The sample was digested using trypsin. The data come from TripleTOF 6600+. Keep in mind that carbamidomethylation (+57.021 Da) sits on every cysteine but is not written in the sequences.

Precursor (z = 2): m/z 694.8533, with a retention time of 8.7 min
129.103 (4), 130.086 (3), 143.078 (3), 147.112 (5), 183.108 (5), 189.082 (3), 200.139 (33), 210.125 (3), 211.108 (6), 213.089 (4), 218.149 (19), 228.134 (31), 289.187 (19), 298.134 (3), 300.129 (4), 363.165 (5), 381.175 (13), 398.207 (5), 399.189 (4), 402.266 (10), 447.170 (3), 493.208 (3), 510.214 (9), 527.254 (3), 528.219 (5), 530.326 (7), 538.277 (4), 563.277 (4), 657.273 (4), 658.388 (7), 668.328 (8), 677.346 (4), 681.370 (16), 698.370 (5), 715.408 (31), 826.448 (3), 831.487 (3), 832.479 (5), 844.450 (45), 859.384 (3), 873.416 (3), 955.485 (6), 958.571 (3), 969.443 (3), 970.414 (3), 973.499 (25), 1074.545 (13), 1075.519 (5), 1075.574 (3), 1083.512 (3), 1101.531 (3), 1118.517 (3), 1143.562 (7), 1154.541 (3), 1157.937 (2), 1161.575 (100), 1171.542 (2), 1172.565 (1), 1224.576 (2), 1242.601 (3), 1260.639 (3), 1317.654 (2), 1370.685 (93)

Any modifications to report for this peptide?
No, none to report.

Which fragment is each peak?
147.11: y1 +K; 218.15: y2 +A; 289.19: y3 +A; 402.27: y4 +L; 530.33: y5 +Q; 658.39: y6 +Q; 715.41: y7 +G; 844.45: y8 +E; 973.50: y9 +E; 1074.55: y10 +T; 1161.58: y11 +S; 1260.64: y12 +V; 228.13: b2 +QV; 859.38: b8; 1171.54: b11 +QLA; 1242.60: b12 +A; 129.10: y1-18; 130.09: y1-17; 698.37: y7-17; 826.45: y8-18; 955.49: y9-18; 1143.56: y11-18; 210.13: b2-18; 211.11: b2-17; 298.13: b3-17; 398.21: b4-18; 399.19: b4-17; 527.25: b5-18; 528.22: b5-17; 657.27: b6-17; 969.44: b9-18; 970.41: b9-17; 1083.51: b10-17; 1154.54: b11-17; 1224.58: b12-18; 200.14: a2; 447.17: int(STEE)

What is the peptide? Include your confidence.
QVSTEEGQQLAAK (prob. 0.99)

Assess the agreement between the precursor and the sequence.
Calc. m/z 694.8544, error -1.6 ppm.

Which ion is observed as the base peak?
Ion: y11. m/z: 1161.575. Corresponds to the last 11 residues (STEEGQQLAAK), charge 1+.